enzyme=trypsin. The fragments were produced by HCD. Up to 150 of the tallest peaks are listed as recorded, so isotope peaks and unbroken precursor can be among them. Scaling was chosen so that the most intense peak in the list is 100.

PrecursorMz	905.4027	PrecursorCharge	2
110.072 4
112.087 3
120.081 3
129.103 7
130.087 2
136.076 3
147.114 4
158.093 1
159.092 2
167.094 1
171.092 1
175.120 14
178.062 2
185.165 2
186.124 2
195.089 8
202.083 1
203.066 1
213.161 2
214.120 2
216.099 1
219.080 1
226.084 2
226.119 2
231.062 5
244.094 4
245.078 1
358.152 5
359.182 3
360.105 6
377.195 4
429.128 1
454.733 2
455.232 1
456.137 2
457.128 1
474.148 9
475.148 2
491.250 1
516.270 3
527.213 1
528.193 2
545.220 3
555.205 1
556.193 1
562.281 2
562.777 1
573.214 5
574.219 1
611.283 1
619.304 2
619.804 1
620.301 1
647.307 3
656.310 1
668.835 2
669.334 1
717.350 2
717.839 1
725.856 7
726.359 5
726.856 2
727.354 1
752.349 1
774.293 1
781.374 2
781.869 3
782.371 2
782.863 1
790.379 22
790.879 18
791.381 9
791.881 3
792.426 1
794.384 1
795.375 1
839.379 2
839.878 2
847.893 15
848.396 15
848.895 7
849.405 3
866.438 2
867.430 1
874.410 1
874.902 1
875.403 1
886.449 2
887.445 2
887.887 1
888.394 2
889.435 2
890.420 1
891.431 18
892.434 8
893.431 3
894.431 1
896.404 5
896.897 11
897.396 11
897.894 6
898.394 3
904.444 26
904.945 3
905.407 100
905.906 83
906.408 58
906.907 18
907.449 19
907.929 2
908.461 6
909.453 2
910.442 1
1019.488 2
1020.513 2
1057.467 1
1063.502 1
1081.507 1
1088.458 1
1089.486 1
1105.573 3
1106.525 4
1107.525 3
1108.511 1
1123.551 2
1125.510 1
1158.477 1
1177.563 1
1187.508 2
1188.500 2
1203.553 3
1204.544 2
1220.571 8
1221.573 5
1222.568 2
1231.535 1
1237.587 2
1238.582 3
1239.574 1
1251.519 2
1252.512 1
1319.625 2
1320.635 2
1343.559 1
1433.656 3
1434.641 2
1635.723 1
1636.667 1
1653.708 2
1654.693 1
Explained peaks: y1 +R (175.120), y2 +W[Oxidation] (377.195), y8 (1123.551), y8^2+ (562.281), y9 +N (1237.587), y9^2+ (619.304), y10^2+ +V (668.835), y11^2+ +N (725.856), y12^2+ +E (790.379), y13^2+ +D (847.893), b2 +DD (231.062), b3 +E (360.105), b4 +N (474.148), b5 +V (573.214), b7 +NS (774.293), y1-NH3 (158.093), y2-H2O (359.182), y3-NH3 (516.270), y4-NH3 (647.307), y5-NH3 (794.384), y6-NH3 (891.431), y7-NH3 (1019.488), y8-NH3 (1106.525), y9-NH3 (1220.571), y10-NH3 (1319.625), y11-NH3^2+ (717.350), y12-H2O^2+ (781.374), y12-NH3^2+ (781.869), y13-NH3^2+ (839.379), b4-H2O (456.137), b5-H2O (555.205), b5-NH3 (556.193), a2 (203.066), a5 (545.220), prec-H2O^2+ (896.404), prec-NH3^2+ (896.897), prec^2+ (905.407), int. NV-CO (186.124), int. NS (202.083), int. NV (214.120), int. SQ (216.099), int. EN-H2O (226.084), int. QP (226.119), int. EN (244.094), int. DE (245.078), immonium R-NH3 (112.087), immonium F (120.081), immonium W (159.092), b4 M+1 (475.148), y8^2+ M+1 (562.777), b5 M+1 (574.219), y9^2+ M+1 (619.804), y9^2+ M+2 (620.301), y10^2+ M+1 (669.334), y11^2+ M+1 (726.359), y11^2+ M+2 (726.856), y11^2+ M+3 (727.354), y12-NH3^2+ M+1 (782.371), y12^2+ M+1 (790.879), y12^2+ M+2 (791.381), y12^2+ M+3 (791.881), y13-NH3^2+ M+1 (839.878), y13^2+ M+1 (848.396), y13^2+ M+2 (848.895), y13^2+ M+3 (849.405), y6-NH3 M+1 (892.434), y6-NH3 M+2 (893.431), y6-NH3 M+3 (894.431), prec-NH3^2+ M+1 (897.396), prec-NH3^2+ M+2 (897.894), prec-NH3^2+ M+3 (898.394), prec^2+ M+1 (905.906), prec^2+ M+2 (906.408), prec^2+ M+3 (906.907), y8-NH3 M+1 (1107.525), y9-NH3 M+1 (1221.573), y9-NH3 M+2 (1222.568), y9 M+1 (1238.582), y9 M+2 (1239.574), y10-NH3 M+1 (1320.635)
Peptide call: DDENVNSQPFMRW[Oxidation]R
P(correct): 0.60
Not ruled out: DDENVNSQPFM[Oxidation]RWR (confidence 0.35)
These differ only in where the modification sits.